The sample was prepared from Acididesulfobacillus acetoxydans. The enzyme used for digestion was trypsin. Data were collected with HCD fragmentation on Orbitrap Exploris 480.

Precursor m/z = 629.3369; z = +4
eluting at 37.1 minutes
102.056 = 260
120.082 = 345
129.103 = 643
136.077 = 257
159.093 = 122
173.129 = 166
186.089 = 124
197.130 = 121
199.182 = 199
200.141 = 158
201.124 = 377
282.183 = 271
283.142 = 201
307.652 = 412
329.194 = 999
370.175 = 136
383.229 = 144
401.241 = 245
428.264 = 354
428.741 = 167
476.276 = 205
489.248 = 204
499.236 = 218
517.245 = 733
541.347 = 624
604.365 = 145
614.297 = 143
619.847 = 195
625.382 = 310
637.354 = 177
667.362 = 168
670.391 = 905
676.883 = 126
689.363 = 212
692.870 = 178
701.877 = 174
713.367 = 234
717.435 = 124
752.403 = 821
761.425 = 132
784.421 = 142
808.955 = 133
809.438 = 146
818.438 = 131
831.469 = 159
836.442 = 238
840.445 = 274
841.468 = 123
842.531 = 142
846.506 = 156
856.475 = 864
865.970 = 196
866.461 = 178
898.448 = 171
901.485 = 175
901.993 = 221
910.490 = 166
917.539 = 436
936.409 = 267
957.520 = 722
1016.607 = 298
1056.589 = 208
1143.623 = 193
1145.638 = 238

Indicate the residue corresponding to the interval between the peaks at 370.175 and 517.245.
The separation is 147.070, consistent with phenylalanine (F) at residue mass 147.068.

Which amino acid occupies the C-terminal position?
Residue: lysine (K).

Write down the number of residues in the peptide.
Its length is 23 residues.

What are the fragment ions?
* 102.056 = imm(E)
* 120.082 = imm(F)
* 129.103 = y1-H2O
* 283.142 = b3
* 370.175 = b4
* 476.276 = y4
* 489.248 = a5
* 499.236 = b5-H2O
* 517.245 = b5
* 604.365 = y5
* 614.297 = b6
* 637.354 = y11²⁺
* 692.870 = y12-H2O²⁺
* 701.877 = y12²⁺
* 713.367 = b7
* 752.403 = y13²⁺
* 808.955 = y14²⁺
* 846.506 = y7
* 865.970 = y15²⁺
* 898.448 = b9
* 901.485 = y16²⁺
* 901.993 = y16²⁺ isotope
* 917.539 = y8
* 1016.607 = y9

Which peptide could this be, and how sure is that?
PANSFPVANLTEQEVAEIKSLEK [near certain]
Probably co-isolated: LSVTWELVPGR (2+, m/z 628.86): b2 201.124, y3 329.194, b4 401.241, y4 428.264, y5 541.347, y6 670.391, y7 856.475, y8 957.520, y9 1056.589, y10 1143.623